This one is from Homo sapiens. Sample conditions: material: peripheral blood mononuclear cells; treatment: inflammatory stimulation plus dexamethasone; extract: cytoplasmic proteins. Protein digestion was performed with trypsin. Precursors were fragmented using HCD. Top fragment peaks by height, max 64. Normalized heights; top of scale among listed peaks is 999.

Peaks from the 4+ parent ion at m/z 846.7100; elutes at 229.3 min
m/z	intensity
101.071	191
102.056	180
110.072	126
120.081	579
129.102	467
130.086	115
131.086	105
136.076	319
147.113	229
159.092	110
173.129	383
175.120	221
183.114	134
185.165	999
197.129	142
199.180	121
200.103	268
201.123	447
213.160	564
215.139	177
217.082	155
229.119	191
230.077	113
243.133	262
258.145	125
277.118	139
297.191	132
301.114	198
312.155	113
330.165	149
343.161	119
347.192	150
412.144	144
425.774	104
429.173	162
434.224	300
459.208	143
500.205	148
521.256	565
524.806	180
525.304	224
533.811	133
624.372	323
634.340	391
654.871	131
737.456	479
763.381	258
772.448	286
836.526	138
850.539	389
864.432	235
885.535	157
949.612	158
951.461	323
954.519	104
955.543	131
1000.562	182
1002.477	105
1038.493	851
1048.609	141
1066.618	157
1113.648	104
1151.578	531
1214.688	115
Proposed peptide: IVPAKDLVLLSEIEVAQANDIISSTEISSAEK via the M+1 peak (confidence 80%) / IVPAKDLVLLSEIEVAQAN[+0.9840]DIISSTEISSAEK (confidence 5%)
Species: Homo sapiens; Neutral mass: 3382.811 Da (M+1 peak)
Annotation (top candidate):
Imm-Q 101.071
Imm-E 102.056
y1-H2O 129.102
y1-NH3 130.086
y1 147.113
internal LS-CO 173.129
internal LS-H2O 183.114
a2 185.165
internal VP 197.129
internal AQ 200.103
internal LS 201.123
b2 213.160
internal EI-CO 215.139
internal SE 217.082
internal DL 229.119
internal ND 230.077
internal EI 243.133
y2-H2O 258.145
internal PAK 297.191
internal AND 301.114
y3-NH3 330.165
internal NDI 343.161
y3 347.192
internal QAND 429.173
y4 434.224
internal SEIE 459.208
y5 521.256
internal PAKDL 525.304
b6 624.372
y6 634.340
b7 737.456
y7 763.381
b8 836.526
y8 864.432
b9 949.612
y9 951.461
y10 1038.493
y11 1151.578